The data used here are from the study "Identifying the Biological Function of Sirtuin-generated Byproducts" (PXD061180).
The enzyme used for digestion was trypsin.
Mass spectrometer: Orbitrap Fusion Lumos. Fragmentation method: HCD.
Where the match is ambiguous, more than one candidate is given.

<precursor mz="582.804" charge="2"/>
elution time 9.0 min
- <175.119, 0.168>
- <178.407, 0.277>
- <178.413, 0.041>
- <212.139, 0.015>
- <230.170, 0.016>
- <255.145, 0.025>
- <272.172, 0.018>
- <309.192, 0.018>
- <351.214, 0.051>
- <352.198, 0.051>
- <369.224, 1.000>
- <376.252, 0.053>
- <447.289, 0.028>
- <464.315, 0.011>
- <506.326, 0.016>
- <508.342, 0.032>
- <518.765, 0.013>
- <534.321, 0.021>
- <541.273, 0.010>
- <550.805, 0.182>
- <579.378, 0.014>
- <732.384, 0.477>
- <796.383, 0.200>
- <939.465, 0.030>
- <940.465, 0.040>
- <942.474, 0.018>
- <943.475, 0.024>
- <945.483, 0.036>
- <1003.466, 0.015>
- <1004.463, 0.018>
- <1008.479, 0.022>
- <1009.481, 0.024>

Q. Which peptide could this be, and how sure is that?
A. [TMTpro]-AASM[Oxidation]DPPR
Posterior probability: 0.99

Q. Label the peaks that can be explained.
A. y3 at 369.224; b5-CH4SO at 732.384; b5 at 796.383; p-CH4SO 2+ at 550.805; y1 at 175.119; b1 at 376.252; y3-H2O at 351.214; y3-NH3 at 352.198; b2 at 447.289; y2-NH3 at 255.145; b3 at 534.321; y2 at 272.172; a3 at 506.326

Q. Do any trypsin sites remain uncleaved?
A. No missed sites.